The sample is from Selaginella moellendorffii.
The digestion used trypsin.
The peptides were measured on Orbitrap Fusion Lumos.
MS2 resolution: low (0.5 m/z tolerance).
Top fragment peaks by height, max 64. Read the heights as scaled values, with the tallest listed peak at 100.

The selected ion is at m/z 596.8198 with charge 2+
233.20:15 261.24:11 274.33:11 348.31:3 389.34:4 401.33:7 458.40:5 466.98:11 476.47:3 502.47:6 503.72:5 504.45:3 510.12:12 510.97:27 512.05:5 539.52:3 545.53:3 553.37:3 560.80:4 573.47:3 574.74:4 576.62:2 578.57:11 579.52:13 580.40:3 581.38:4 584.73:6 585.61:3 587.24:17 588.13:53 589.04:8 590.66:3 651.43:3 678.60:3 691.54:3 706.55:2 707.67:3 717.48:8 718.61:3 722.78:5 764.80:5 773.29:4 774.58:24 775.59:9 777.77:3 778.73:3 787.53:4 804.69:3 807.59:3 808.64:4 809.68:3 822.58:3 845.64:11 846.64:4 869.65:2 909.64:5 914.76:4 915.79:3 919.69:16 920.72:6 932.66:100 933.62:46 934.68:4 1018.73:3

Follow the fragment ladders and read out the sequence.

With m/z 596.8198 and charge 2+, the precursor has a neutral mass of 1191.625 Da.

Stepping through the y ions from the C-terminus, beginning from water plus a proton (19.018):
y2 274.33: +255.31 = a gap that could be R + V
y3 389.34: +115.01 = D
y4 502.47: +113.13 = L/I
y6 717.48: +215.01 = a gap that could be K/Q + S, or N + T
y7 774.58: +57.10 = G
y8 845.64: +71.06 = A
y9 932.66: +87.02 = S
What remains between the final y ion and the whole peptide (MH+)? 259.97 = a gap that could be E + M, or F + L/I, or L/I + M(+15.99), or P + Y

From the N-terminus, the b series, with one proton (1.007) as its origin:
b2 261.24: +260.23 = a gap that could be E + M, or F + L/I, or L/I + M(+15.99), or P + Y
b3 348.31: +87.07 = S
b? 476.47: +128.16 = a gap that could be K/Q, or A + G
b? 691.54: +215.07 = a gap that could be K/Q + S, or N + T
b? 804.69: +113.15 = L/I
b? 919.69: +115.00 = D
b? 1018.73: +99.04 = V
From the final b ion to the full peptide (MH+, water subtracted): 155.89 = R

Partial sequence: (260.23 Da)SAG(215.07 Da)LDVR. L = Leu or Ile.

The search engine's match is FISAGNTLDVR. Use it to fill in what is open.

260.23 Da is FI, whose residues add up to 260.152.
215.07 Da is NT, whose residues add up to 215.091.
The whole peptide comes to 1191.625 Da, against 1191.625 measured.

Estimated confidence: 99%
Explained peaks:
- 233.20: a2
- 261.24: b2
- 274.33: y2
- 348.31: b3
- 389.34: y3
- 401.33: b4-H2O
- 458.40: b5-H2O
- 466.98: y9(2+)
- 476.47: b5
- 502.47: y4
- 573.47: b6-NH3
- 588.13: precursor-H2O(2+)
- 691.54: b7
- 717.48: y6
- 718.61: y6 M+1
- 774.58: y7
- 775.59: y7 M+1
- 787.53: b8-NH3
- 804.69: b8
- 845.64: y8
- 846.64: y8 M+1
- 919.69: b9
- 920.72: b9 M+1
- 932.66: y9
- 933.62: y9 M+1
- 1018.73: b10